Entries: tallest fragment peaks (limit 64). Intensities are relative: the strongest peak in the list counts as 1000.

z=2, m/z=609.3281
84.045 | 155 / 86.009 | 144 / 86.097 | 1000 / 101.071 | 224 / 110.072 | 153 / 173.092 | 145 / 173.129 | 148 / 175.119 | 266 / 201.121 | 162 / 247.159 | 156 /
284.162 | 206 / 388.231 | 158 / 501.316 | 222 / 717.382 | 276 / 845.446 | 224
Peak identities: 175.119: y1 | 388.231: y4 | 501.316: y5 | 717.382: y7 | 845.446: y8 | 201.121: b2 | 284.162: b3-H2O | 173.129: a2 | 173.092: internal-TA | 84.045: imm E-H2O | 86.097: imm L/I | 101.071: imm Q
Match: LSTAQSELAAAR 0.99
Mods: none
Precursor error: +0.4 ppm
Intensity explained: 88%
Bond coverage: 6 of 11
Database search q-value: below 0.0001
Neutral mass: 1216.642 Da
Order not fixed by the main ion series: L1-S2, T3-A4, S6-E7

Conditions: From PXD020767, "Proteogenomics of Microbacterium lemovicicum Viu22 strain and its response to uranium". The biological material was derived from Microbacterium sp. LEw-1055. Experimental condition: strain: Viu22. The sample was digested using trypsin. Which instrument? Q Exactive HF.